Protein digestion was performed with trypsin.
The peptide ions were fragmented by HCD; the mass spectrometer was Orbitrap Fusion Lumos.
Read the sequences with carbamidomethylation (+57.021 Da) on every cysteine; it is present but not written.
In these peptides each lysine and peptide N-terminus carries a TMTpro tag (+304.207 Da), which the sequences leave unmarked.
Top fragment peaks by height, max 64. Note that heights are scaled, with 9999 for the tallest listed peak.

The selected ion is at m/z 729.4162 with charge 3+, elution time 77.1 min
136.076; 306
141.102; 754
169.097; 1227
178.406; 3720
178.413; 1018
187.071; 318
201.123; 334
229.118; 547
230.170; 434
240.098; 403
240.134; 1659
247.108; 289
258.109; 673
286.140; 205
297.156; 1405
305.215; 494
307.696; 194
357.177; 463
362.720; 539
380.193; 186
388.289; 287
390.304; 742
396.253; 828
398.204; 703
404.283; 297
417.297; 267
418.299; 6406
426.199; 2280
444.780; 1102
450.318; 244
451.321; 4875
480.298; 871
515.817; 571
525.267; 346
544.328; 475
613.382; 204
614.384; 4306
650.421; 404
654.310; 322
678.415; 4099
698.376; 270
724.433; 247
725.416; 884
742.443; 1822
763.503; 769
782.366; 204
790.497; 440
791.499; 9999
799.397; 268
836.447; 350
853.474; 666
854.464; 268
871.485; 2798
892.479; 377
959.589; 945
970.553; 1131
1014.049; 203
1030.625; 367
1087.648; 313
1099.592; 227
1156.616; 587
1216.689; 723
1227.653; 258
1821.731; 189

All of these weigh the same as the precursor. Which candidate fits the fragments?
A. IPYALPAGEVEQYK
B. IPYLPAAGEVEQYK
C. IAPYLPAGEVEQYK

Answer B: IPYLPAAGEVEQYK. Ion matches (b and y): 16 for A, 18 for B and 14 for C.

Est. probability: 99%
Identified fragments: y1 451.321, y2 614.384, y2(2+) 307.696, y3 742.443, y4 871.485, y5 970.553, y6 1099.592, y7 1156.616, y8 1227.653, y10(2+) 698.376, y12(2+) 836.447, b1 418.299, b3 678.415, b4 791.499, b6 959.589, b7 1030.625, b8 1087.648, b9 1216.689, y3-H2O 724.433, y3-NH3 725.416, y4-H2O 853.474, y4-NH3 854.464, a1 390.304, a3 650.421, a4 763.503, PA-CO internal 141.102, PA internal 169.097, GE internal 187.071, EV-CO internal 201.123, EV internal 229.118, EQ-H2O internal 240.098, PAA internal 240.134, EQ internal 258.109, GEV internal 286.140, PAAG internal 297.156, VEQ internal 357.177, PAAGE internal 426.199, PAAGEV internal 525.267, immonium Y 136.076, whole tag 305.215